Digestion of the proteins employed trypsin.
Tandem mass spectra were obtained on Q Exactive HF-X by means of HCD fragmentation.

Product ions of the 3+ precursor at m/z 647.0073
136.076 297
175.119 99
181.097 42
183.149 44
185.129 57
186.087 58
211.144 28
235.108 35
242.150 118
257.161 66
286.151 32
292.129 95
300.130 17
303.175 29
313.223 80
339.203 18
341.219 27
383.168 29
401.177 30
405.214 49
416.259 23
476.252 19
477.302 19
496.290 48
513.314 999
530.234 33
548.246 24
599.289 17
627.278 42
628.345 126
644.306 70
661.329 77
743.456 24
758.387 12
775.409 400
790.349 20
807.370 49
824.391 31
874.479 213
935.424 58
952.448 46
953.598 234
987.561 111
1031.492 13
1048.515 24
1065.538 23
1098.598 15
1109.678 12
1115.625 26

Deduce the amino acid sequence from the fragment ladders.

A neutral mass of 1938.000 Da follows from the precursor at m/z 647.0073 with charge 3+.

y series (read from the C-terminus; start 19.018, water plus a proton):
y1 175.119: +156.101 = R
y2 303.175: +128.056 = Q
y3 416.259: +113.084 = L/I
y4 513.314: +97.055 = P
y5 628.345: +115.031 = D
y6 775.409: +147.064 = F
y7 874.479: +99.070 = V
y8 987.561: +113.082 = L/I
y9 1115.625: +128.064 = Q
Interval from the last y ion to the full peptide (MH+): 823.38 = a gap that this step does not resolve

b ions in order from the N-terminus, measured from a proton (1.007):
b2 186.087: +185.080 = a gap, perhaps A + N, or G + Q
b3 300.130: +114.043 = N
b4 401.177: +101.047 = T
b5 548.246: +147.069 = F
b6 661.329: +113.083 = L/I
b7 824.391: +163.062 = Y
b8 952.448: +128.057 = Q
b9 1065.538: +113.090 = L/I

Sequence with mass gaps: (185.080 Da)NTFLYQLVFDPLQR. Read L as L or I.

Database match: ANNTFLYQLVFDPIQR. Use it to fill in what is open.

185.080: AN, 185.080 by calculation
Peptide mass: 1938.000 Da (calculated).

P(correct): 99%
Ion assignments:
175.119,y1
303.175,y2
416.259,y3
513.314,y4
257.161,y4++
628.345,y5
775.409,y6
874.479,y7
987.561,y8
1115.625,y9
186.087,b2
300.130,b3
401.177,b4
548.246,b5
661.329,b6
824.391,b7
952.448,b8
1065.538,b9
286.151,y2-NH3
496.290,y4-NH3
758.387,y6-NH3
1098.598,y9-NH3
383.168,b4-H2O
530.234,b5-H2O
644.306,b6-NH3
807.370,b7-NH3
935.424,b8-NH3
1048.515,b9-NH3
183.149,PI-CO internal
211.144,PI internal
292.129,YQ internal
339.203,PIQ internal
405.214,LYQ internal
476.252,NTFL internal
136.076,immonium Y
Further peaks fit a co-eluting peptide: LAGVPLIGWVLR, 2+, precursor 647.41. Ions: b2 185.129, b3 242.150, b4 341.219, y6 743.456, y8 953.598, y10 1109.678